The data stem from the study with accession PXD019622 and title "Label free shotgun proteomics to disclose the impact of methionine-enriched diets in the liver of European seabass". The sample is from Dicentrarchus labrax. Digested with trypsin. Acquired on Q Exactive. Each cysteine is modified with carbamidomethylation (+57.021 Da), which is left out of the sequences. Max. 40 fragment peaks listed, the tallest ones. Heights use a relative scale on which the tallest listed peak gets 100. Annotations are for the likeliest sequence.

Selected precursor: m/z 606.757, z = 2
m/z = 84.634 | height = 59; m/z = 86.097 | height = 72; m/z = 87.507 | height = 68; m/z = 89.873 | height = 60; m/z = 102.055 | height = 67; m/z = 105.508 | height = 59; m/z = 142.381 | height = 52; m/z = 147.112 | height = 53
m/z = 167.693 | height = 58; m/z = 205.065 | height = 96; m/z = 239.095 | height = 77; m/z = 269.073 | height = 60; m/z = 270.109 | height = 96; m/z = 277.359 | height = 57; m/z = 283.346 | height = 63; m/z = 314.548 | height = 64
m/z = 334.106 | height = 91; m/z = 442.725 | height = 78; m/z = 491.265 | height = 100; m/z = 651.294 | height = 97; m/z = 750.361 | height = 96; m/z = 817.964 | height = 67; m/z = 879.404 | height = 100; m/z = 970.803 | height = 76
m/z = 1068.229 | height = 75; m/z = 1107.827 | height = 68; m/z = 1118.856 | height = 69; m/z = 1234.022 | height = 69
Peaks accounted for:
147.112 → y(1) +K
491.265 → y(4) +ACI
651.294 → y(5) +C
750.361 → y(6) +V
879.404 → y(7) +E
205.065 → b(2) +M(+15.99)G
334.106 → b(3) +E
270.109 → b(3)-CH4SO
86.097 → immonium L/I
102.055 → immonium E
What it could be:
#1 M(+15.99)GEEVCACIK	firm
Mods: oxidation on M1; Elemental formula: C47H81N13O18S3; Theoretical neutral mass: 1211.4985 Da; Explained intensity: 42%; Bond coverage: 6 of 9; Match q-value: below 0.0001; From protein: Medium-chain acyl-CoA ligase ACSF2, mitochondrial (acsf2, A0A8C4DG55); Residues: 542-551